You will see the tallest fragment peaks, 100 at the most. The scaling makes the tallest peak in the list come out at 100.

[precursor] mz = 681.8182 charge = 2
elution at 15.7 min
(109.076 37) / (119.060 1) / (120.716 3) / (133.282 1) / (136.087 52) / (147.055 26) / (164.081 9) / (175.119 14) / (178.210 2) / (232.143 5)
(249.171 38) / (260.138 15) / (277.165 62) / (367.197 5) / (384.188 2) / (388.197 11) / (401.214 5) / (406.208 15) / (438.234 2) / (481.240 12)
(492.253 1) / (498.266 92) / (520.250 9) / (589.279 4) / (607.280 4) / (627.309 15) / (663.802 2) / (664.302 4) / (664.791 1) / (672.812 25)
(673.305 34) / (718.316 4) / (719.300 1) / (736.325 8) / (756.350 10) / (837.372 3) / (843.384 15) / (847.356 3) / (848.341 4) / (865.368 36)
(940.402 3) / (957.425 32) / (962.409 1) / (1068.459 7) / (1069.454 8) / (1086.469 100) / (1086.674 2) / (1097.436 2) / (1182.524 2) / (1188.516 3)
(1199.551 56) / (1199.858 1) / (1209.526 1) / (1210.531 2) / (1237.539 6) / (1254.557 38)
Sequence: [Delta:H(2)C(2)]-HLENSEEPPER
Reliability: 55%
Assignments: [(136.087, "a1"), (164.081, "b1"), (175.119, "y1"), (249.171, "a2"), (277.165, "b2"), (384.188, "y3-NH3"), (388.197, "b3-H2O"), (401.214, "y3"), (406.208, "b3"), (481.240, "y4-NH3"), (492.253, "a4"), (498.266, "y4"), (520.250, "b4"), (607.280, "b5"), (627.309, "y5"), (672.812, "parent-H2O++"), (673.305, "parent-NH3++"), (718.316, "b6-H2O"), (719.300, "b6-NH3"), (736.325, "b6"), (756.350, "y6"), (837.372, "a7"), (843.384, "y7"), (847.356, "b7-H2O"), (848.341, "b7-NH3"), (865.368, "b7"), (940.402, "y8-NH3"), (957.425, "y8"), (1068.459, "y9-H2O"), (1069.454, "y9-H2O isotope"), (1086.469, "y9"), (1182.524, "y10-NH3"), (1188.516, "b10"), (1199.551, "y10")]

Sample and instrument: Sample details: run type: standard; material: synthetic tryptic peptide pool. Instrument: Orbitrap Fusion ETD; fragmentation: HCD. These are synthetic peptides, not a digest.